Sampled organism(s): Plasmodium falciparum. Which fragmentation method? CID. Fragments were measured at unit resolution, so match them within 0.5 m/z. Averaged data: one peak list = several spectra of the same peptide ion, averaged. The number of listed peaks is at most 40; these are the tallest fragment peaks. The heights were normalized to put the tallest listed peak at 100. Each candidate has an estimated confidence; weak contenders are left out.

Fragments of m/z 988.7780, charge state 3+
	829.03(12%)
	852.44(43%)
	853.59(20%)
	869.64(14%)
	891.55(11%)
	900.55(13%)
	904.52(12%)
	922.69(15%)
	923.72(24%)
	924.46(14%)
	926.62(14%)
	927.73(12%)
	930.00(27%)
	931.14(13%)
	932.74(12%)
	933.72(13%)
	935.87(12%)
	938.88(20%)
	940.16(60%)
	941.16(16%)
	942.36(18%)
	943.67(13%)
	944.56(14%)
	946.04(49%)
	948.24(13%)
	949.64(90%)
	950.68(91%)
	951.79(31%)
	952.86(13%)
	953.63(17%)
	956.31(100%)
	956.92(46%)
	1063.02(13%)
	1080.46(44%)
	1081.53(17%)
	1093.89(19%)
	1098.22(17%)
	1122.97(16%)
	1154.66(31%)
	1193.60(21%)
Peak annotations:
y(7): 852.44
y(7)+i: 853.59
b(24)³⁺: 940.16
b(8): 942.36
parent-H3PO4³⁺: 956.31
y(9): 1080.46
y(9)+i: 1081.53
y(20)²⁺: 1154.66
y(10): 1193.60
Peptide call: NFNNS(ph)NGNMDKDINIIDIPHEDLNK (probable)
PTMs: phosphorylation on S5
Formula: C121H191N36O47PS
Matched intensity: 34%
Cleavages seen: 6 of 24